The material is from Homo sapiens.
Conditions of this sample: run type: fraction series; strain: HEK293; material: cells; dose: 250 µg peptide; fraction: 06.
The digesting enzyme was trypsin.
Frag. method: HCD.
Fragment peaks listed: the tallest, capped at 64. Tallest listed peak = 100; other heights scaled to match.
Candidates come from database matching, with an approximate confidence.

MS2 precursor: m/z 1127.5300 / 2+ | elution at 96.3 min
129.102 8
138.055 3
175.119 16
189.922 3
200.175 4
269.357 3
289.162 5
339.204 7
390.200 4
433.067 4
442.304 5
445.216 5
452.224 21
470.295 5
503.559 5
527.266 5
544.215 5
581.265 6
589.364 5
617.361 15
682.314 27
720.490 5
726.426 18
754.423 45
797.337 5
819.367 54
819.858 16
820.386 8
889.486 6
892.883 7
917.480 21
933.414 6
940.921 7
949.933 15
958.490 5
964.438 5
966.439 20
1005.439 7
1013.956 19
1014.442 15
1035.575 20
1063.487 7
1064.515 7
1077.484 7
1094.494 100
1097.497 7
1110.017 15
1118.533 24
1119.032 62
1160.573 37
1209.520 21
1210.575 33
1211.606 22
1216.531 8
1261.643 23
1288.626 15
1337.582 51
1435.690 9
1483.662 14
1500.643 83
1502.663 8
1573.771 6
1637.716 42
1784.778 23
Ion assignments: y1 (175.119) | a2 (200.175) | y2 (289.162) | b3-H2O (339.204) | internal-ELF (390.200) | y3 (452.224) | b4 (470.295) | internal-HYQD (544.215) | y4 (581.265) | a5 (589.364) | b5 (617.361) | y5 (682.314) | a6 (726.426) | b6 (754.423) | y6 (819.367) | a7 (889.486) | y14^2 (892.883) | b7 (917.480) | y15-NH3^2 (940.921) | y7 (966.439) | y16-NH3^2 (1005.439) | y16^2 (1013.956) | y17^2 (1063.487) | y9-NH3 (1077.484) | y9 (1094.494) | prec-H2O^2 (1118.533) | prec-NH3^2 (1119.032) | b9 (1160.573) | y10 (1209.520) | b11 (1288.626) | y11 (1337.582) | b12 (1435.690) | y12 (1500.643) | y13 (1637.716) | y14 (1784.778)
Interpretation: KVELFHYQDGAFHTEYNR
Probability correct: 99%
Competing matches: none in contention
PTMs: none; Formula: C103H144N28O30; Matched intensity: 74%; Taxon: Homo sapiens; Residues the ladder does not order: E3-L4, G10-A11